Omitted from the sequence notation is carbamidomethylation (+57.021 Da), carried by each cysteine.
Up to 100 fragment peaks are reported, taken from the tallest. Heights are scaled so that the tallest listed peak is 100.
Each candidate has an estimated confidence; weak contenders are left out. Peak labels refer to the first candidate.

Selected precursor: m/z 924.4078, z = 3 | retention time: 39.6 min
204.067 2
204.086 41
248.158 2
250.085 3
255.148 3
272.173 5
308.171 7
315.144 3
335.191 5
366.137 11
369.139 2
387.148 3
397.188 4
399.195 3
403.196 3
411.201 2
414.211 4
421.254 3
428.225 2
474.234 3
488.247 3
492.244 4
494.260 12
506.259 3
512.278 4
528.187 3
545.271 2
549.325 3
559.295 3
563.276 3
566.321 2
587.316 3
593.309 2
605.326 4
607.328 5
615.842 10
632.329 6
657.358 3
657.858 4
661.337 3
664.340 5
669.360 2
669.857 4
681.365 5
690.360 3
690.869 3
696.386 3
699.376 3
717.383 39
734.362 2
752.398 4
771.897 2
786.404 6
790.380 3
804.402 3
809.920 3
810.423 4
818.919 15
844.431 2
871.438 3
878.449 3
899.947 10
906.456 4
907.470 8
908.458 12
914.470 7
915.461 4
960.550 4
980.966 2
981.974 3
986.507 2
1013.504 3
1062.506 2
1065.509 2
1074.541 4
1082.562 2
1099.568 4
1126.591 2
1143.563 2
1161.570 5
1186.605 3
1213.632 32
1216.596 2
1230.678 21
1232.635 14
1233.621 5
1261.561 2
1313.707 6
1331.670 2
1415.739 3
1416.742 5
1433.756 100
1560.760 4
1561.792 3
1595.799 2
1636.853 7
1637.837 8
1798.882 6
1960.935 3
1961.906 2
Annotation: y2 (248.158), y3 (335.191), y5 (549.325), y6 (696.386), y7 (810.423), y10^2+ (559.295), b3 (308.171), b4 (421.254), y10-18 (1099.568), oxonium HexNAc (204.086), oxonium HexHexNAc (366.137), oxonium Hex2HexNAc (528.187), Y0^2+ (615.842), Y1^2+ (717.383), Y2^2+ (818.919), Y3^2+ (899.947), Y4^2+ (980.966), Y0 (1230.678), Y1 (1433.756), Y2 (1636.853), Y3 (1798.882), Y4 (1960.935)
Best match: LGHIN[Glycan:HexNAc2Hex7]FTISTK (0.90)
Chemical formula: C114H187N17O61
Error: -1.4 ppm
Matched intensity: 48%
Order not shown by the fragments: G2-H3, T7-I8, T10-K11

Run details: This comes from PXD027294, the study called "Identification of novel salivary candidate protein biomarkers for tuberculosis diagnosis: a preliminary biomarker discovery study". The sample material stems from Homo sapiens. The sample: material: saliva. Cleaved with trypsin. Run on Q Exactive, fragmented with HCD.